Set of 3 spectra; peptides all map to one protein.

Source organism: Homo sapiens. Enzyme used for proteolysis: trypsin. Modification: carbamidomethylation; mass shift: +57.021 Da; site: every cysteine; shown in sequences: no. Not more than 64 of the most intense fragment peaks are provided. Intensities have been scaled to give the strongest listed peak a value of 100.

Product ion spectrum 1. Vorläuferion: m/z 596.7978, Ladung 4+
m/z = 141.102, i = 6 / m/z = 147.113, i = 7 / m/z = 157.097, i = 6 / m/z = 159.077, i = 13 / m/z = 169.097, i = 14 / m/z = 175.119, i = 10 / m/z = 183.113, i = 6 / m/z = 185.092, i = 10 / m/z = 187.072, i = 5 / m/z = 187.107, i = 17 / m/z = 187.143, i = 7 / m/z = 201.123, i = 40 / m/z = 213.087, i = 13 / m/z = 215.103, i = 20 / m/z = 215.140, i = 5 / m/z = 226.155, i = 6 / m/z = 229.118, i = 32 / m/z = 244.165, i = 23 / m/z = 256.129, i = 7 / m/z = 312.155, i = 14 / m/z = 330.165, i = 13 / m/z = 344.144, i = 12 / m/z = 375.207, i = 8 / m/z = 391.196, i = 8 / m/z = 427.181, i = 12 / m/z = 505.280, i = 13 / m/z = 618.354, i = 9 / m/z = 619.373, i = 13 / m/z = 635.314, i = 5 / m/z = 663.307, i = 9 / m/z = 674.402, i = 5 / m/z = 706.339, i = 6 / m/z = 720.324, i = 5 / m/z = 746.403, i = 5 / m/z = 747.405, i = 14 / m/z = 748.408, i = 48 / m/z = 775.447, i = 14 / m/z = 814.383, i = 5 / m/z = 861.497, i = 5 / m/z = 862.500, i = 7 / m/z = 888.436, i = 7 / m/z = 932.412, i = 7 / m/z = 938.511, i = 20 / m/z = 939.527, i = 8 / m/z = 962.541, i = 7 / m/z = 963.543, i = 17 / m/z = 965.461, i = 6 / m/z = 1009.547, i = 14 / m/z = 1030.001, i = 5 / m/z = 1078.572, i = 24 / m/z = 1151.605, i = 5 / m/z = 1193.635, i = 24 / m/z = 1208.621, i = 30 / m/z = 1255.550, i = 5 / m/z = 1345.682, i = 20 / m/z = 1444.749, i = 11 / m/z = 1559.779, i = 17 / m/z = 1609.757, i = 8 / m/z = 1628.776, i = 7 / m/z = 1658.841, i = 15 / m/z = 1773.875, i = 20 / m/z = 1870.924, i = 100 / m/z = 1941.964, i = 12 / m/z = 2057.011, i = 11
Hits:
1. VDIDAPDVDVHGPDWHLKMPK - 99%
Peak assignments:
y16: 1870.924
y10: 1208.621
y2: 244.165
b2: 215.103
y11: 1345.682
y15: 1773.875
a2: 187.107
y13: 1559.779
y14: 1658.841
internal-PDV: 312.155
internal-DID: 344.144
y17: 1941.964
internal-PDVD: 427.181
y12: 1444.749
internal-PDVDVH: 663.307
y3: 375.207
y7: 939.527
y1: 147.113
y2-H2O: 226.155
y9: 1151.605
Another precursor seems to contribute: SPAYTLVWTR, 2+, precursor 597.32. Ions: y1 175.119, b2 185.092, b3 256.129, y5 674.402, y6 775.447, y7 938.511, y8 1009.547

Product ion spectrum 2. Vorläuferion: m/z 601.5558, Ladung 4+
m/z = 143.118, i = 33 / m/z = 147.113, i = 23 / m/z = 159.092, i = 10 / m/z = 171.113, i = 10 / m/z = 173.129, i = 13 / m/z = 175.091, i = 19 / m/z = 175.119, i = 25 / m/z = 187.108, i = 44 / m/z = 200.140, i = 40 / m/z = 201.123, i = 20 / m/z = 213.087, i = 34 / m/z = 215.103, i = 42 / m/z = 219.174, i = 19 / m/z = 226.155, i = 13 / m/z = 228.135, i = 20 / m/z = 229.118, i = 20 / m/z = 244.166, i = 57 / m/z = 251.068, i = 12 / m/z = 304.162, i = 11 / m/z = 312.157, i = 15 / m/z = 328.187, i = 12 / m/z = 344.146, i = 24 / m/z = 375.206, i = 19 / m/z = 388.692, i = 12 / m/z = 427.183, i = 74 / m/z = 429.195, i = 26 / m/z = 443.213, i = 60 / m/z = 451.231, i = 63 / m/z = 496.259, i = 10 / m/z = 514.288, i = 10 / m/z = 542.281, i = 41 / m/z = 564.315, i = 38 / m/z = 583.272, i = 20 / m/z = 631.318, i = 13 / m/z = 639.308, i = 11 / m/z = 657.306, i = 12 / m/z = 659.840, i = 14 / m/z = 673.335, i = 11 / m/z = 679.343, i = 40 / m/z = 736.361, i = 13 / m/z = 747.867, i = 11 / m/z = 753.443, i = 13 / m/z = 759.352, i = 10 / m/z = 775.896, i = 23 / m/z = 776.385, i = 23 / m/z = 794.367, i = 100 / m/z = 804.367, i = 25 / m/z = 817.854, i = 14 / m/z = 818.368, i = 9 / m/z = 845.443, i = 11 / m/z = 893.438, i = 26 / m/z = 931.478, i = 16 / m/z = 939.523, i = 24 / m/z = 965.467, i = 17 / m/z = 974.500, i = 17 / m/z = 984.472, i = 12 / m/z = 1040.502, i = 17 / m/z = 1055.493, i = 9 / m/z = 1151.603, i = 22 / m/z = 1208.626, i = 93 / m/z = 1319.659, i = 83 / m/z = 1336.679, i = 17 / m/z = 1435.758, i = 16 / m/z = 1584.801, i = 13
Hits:
1. VDIDVPDVDVQGPDWHLKMPK - 99%
Peak assignments:
y10: 1208.626
y11-NH3: 1319.659
internal-DVPD: 427.183
b4: 443.213
y2: 244.166
a2: 187.108
b2: 215.103
b5: 542.281
internal-DVDV: 429.195
internal-DID: 344.146
y7: 939.523
y1: 147.113
y13(2+): 775.896
y9: 1151.603
y3: 375.206
y11: 1336.679
y12: 1435.758
internal-DVP: 312.157
y11-H2O(2+): 659.840
y6: 753.443
y2-H2O: 226.155
b3: 328.187
Imm-W: 159.092
a5: 514.288

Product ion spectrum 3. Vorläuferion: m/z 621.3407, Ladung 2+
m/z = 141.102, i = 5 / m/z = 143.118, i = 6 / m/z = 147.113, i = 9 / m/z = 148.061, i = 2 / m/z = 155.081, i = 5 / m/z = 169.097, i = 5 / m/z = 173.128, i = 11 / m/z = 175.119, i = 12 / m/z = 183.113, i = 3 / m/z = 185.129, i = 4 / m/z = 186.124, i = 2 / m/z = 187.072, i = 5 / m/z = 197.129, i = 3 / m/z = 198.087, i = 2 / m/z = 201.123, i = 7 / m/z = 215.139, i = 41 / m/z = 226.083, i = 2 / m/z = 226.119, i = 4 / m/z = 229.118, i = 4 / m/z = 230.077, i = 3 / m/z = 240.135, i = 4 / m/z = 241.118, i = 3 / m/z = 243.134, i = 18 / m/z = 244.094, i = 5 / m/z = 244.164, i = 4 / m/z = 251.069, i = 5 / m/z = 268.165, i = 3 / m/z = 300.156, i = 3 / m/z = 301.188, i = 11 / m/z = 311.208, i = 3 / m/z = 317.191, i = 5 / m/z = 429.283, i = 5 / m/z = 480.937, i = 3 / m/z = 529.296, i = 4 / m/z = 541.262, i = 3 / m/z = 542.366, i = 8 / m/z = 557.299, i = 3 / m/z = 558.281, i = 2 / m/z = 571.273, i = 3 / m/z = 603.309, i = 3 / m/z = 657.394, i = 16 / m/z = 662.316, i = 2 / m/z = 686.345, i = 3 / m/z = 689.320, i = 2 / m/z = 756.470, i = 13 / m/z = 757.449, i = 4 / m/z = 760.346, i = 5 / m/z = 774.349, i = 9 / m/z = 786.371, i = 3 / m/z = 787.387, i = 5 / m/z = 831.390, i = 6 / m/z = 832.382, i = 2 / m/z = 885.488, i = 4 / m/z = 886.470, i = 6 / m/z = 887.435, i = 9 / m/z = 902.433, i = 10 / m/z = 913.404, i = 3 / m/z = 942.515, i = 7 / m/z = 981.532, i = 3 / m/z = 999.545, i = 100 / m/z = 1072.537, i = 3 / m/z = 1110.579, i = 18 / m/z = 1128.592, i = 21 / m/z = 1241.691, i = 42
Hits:
1. LEGGEVDLKGPK - 99%
Peak assignments:
y10: 999.545
a2: 215.139
y11: 1128.592
y11-H2O: 1110.579
b2: 243.134
y6: 657.394
y7: 756.470
y3: 301.188
y1: 147.113
y5: 542.366
y9: 942.515
internal-EV-CO: 201.123
y4: 429.283
internal-EG: 187.072
internal-EGG: 244.094
internal-GP: 155.081
internal-EV: 229.118
y2: 244.164
b3: 300.156
y10-H2O: 981.532
internal-KG: 186.124
internal-EGG-H2O: 226.083

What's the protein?
Neuroblast differentiation-associated protein AHNAK (AHNAK, Q09666).